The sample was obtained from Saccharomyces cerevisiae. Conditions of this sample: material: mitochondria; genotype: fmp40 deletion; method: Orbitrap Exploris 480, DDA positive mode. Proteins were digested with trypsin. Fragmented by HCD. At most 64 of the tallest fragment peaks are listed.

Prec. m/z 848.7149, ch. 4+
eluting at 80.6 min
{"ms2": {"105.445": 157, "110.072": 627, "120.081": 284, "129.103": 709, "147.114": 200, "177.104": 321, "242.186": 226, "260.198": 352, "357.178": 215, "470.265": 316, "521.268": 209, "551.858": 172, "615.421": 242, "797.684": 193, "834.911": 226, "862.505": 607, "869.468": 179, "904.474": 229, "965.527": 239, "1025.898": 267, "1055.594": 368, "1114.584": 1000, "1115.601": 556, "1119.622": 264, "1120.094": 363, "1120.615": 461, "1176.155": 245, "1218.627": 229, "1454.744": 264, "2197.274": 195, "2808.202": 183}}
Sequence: GFLKEDITHIEGNVDPVRDLSVVQDELILK
Confidence: weak, 60%
Measured neutral mass: 3390.830 Da
Ion assignments: Imm-H at 110.072, Imm-F at 120.081, y_1-H2O at 129.103, y_1 at 147.114, a_2 at 177.104, y_2-H2O at 242.186, y_2 at 260.198, b_9^2+ at 521.268, y_28^4+ at 797.684, b_15^2+ at 834.911, y_15^2+ at 862.505, b_8 at 904.474, y_20^2+ at 1119.622, y_21^2+ at 1176.155, b_13 at 1454.744